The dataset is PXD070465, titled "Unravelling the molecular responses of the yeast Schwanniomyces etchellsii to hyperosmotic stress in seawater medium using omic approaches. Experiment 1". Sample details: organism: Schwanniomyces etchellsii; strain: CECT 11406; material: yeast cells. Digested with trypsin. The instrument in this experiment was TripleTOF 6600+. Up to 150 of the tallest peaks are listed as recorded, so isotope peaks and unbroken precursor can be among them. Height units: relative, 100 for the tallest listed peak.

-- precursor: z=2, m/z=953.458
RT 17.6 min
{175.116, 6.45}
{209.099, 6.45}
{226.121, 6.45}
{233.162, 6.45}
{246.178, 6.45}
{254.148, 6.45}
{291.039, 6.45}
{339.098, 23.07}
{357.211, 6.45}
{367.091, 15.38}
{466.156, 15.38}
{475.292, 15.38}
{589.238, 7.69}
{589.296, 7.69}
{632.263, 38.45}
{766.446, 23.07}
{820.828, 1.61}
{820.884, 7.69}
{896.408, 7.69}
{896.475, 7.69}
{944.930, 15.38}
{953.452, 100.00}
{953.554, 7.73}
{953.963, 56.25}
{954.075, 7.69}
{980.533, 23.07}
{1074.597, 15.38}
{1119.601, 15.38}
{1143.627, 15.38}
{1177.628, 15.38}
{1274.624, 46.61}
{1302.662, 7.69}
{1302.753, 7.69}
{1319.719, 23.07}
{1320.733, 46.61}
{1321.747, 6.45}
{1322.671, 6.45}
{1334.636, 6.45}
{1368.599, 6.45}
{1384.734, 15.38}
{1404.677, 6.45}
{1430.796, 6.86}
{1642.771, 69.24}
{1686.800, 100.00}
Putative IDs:
- C(cam)DDKIMYVDYKNITK (good)
PTMs: carbamidomethylation on C1
Chemical formula: C83H132N20O27S2
Calculated monoisotopic mass: 1904.9012 Da
Cleavages seen: 4 of 14
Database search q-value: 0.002
Measured neutral mass: 1904.901 Da
Ion assignments: 953.45 [prec^2]; 1274.62 [y10]; 632.26 [b5]; 766.45 [y6]; 980.53 [y8]; 475.29 [y4]; 944.93 [prec-NH3^2]; 820.88 [b13-H2O^2]; 357.21 [int. DKI]